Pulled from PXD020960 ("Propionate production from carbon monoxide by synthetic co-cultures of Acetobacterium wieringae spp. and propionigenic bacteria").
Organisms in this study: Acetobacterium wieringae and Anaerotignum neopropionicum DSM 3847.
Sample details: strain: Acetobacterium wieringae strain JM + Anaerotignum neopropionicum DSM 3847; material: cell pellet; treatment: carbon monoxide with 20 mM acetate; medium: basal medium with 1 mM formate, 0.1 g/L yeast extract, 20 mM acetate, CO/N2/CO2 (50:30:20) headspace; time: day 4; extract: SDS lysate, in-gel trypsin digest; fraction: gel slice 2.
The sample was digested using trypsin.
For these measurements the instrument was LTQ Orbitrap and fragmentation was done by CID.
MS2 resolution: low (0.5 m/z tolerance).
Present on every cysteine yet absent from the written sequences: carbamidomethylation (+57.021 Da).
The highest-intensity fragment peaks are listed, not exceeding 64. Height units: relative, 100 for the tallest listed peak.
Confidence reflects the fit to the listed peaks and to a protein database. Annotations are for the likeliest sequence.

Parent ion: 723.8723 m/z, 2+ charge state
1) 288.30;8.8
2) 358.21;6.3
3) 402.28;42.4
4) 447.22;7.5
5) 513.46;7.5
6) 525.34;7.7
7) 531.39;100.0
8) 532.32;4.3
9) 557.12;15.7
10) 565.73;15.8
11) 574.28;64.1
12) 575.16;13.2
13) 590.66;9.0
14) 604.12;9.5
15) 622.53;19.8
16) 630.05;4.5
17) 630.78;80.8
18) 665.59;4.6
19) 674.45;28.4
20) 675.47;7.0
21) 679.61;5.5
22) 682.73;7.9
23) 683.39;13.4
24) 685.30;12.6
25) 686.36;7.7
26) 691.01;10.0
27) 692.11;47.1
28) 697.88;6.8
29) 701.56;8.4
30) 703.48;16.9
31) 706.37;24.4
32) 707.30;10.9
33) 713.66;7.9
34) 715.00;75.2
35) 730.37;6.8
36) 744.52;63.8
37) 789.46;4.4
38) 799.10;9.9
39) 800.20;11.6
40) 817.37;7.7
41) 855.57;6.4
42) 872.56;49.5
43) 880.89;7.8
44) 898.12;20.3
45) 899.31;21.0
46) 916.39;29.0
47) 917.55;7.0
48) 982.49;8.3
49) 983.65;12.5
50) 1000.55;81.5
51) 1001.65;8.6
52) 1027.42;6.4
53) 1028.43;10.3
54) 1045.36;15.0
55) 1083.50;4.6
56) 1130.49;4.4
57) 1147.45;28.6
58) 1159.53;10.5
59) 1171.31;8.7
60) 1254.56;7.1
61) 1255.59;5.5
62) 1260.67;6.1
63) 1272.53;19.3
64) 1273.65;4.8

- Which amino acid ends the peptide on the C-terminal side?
  Arginine, written R.

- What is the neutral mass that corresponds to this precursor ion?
  1445.730 Da [(m/z − 1.00728) × 2].

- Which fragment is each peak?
  531.39 y4 | 1000.55 y8 | 630.78 y10^2+ | 715.00 prec-18^2+ | 574.28 y9^2+ | 744.52 y6 | 872.56 y7 | 402.28 y3 | 916.39 b8 | 1147.45 y9 | 674.45 y11^2+ | 1272.53 b11 | 703.48 b6 | 557.12 b5-18 | 1045.36 b9 | 685.30 b6-18 | 1159.53 b10 | 1028.43 b9-17 | 288.30 y2 | 1001.65 y8 iso1 | 982.49 y8-18 | 817.37 b7 | 447.22 b4 | 1254.56 b11-18 | 917.55 b8 iso1 | 1027.42 b9-18 | 855.57 y7-17 | 1260.67 y10 | 1273.65 b11 iso1 | 789.46 a7 | 1130.49 y9-17 | 532.32 y4 iso1

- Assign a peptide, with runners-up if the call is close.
  VSIM[Oxidation]QQNVENLR
Chance of being right: 0.99

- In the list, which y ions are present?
  y2, y3, y4, y6, y7, y8, y9, y10 and y11.

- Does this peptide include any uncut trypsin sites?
  There are none.

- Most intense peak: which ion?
  What appears at m/z 531.39 is y4, namely the last 4 residues (ENLR), charge 1+.